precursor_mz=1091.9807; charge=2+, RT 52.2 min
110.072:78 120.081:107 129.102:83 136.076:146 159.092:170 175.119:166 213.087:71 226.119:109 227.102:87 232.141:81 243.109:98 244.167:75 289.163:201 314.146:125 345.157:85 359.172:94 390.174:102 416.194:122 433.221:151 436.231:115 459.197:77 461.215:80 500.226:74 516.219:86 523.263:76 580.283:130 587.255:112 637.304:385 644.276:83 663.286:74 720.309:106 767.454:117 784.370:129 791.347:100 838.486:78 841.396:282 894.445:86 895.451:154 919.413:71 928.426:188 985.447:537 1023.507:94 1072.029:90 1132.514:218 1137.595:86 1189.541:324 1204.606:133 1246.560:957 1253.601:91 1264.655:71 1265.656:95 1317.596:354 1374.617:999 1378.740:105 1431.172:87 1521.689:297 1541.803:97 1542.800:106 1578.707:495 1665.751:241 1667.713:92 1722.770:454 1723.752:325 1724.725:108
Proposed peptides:
1. GAAGGFGSGFGAGGFGSGFGGSFGGR, probability 0.99
Theoretical neutral mass: 2181.9617 Da
Mass error: -6.8 ppm
Explained intensity: 68%
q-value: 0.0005
From protein: KRT4 protein (KRT4, A4IFP2)
Location: 81-106
Species: Bos taurus
Observed mass: 2181.947 Da
Termini: one end was not made by the enzyme
Residues whose order the peaks leave open: G1-G5
Annotation: y16+ 1374.617; y14+ 1246.560; y11+ 985.447; y18+ 1578.707; y20+ 1722.770; y7+ 637.304; y15+ 1317.596; y13+ 1189.541; y17+ 1521.689; y9+ 841.396; y19+ 1665.751; y12+ 1132.514; y3+ 289.163; y10+ 928.426; y1+ 175.119; a6+ 433.221; y6+ 580.283; y8+ 784.370; b5+ 314.146; y4+ 436.231; b8-H2O+ 587.255; imm F 120.081; b10-H2O+ 791.347; internal GAGG 243.109; b9-H2O+ 644.276; y2+ 232.141; b6+ 461.215; y5+ 523.263; b7-H2O+ 500.226; b12-H2O+ 919.413

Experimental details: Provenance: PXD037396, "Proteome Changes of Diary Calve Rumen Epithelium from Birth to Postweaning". Sample origin: Bos taurus. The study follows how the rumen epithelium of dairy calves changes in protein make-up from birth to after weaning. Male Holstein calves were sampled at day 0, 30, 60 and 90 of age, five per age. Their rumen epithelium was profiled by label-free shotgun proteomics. Sample details: strain: Holstein; material: rumen epithelium. Proteolysis was carried out with trypsin. Spectra from Q Exactive HF, fragmentation method HCD.